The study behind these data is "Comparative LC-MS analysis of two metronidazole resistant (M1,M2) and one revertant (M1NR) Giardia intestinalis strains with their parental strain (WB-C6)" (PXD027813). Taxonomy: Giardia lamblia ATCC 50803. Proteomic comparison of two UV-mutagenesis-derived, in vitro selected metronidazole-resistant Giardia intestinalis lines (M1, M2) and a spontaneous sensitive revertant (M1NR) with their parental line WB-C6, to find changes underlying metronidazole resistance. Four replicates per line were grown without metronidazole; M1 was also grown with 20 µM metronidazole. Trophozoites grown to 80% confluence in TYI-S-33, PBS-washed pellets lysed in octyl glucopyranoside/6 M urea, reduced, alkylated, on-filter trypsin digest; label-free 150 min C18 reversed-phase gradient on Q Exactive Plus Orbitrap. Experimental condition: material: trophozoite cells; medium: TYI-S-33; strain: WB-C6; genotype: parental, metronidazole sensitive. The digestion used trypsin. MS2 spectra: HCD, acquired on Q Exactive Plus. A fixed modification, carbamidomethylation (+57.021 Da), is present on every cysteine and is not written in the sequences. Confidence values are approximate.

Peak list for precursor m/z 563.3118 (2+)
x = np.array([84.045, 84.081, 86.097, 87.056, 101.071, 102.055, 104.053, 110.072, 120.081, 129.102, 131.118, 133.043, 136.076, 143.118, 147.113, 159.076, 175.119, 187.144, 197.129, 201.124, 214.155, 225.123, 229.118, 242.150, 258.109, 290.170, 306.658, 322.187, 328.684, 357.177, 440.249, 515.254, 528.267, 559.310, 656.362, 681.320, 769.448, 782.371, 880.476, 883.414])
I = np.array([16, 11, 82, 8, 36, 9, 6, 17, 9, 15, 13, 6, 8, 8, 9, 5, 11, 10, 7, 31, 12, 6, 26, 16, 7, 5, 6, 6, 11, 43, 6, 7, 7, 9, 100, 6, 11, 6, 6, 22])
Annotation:
84.045,imm E-18
84.081,imm K-17
86.097,imm L/I
101.071,imm Q
102.055,imm E
129.102,y1-18
147.113,y1
197.129,internal PV
201.124,a2
214.155,internal QI-28
229.118,b2
242.150,internal QI
258.109,internal EQ
328.684,y6^2
357.177,b3
440.249,y8-18^2
559.310,y5
656.362,y6
769.448,y7
880.476,y8-17
Possible identities:
  VEQIPPVSEK: confident, 99%
Mods: none
Calculated mass: 1124.6077 Da
Error: +1.2 ppm
Explained intensity: 73%
Taxon: Giardia intestinalis
Stretches of unproven order: V1-E2, P6-E9